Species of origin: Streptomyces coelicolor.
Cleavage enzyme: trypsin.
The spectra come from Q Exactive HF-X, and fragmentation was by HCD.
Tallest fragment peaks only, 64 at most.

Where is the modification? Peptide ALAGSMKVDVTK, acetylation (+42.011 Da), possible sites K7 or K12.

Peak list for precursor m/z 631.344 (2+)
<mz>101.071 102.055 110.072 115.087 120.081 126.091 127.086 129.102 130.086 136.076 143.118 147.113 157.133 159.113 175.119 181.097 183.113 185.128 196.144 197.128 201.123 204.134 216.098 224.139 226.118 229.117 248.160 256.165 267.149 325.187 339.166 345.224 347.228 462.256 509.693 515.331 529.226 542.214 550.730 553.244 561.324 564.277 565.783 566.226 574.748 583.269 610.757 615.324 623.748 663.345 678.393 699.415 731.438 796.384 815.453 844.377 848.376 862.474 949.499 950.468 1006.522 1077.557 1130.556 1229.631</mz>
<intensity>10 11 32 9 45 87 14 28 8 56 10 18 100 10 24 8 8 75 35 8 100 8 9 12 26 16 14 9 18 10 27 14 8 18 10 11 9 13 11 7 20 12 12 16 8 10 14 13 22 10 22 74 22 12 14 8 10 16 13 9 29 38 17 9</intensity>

The signal assigned to y1+ at 147.113, y4+ at 462.256 and y5+ at 561.324 is compatible with K7 and not with K12. With the modification at K7, the peptide reads ALAGSMK[Acetyl]VDVTK.

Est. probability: 99%
Assigned peaks:
m/z 126.091: imm K(ac)-NH3
m/z 129.102: y1-H2O+
m/z 130.086: y1-NH3+
m/z 143.118: imm K(ac)
m/z 147.113: y1+
m/z 157.133: a2+
m/z 185.128: b2+
m/z 216.098: int(AGS)
m/z 248.160: y2+
m/z 256.165: b3+
m/z 347.228: y3+
m/z 462.256: y4+
m/z 561.324: y5+
m/z 862.474: y7+
m/z 949.499: y8+
m/z 1006.522: y9+
m/z 1077.557: y10+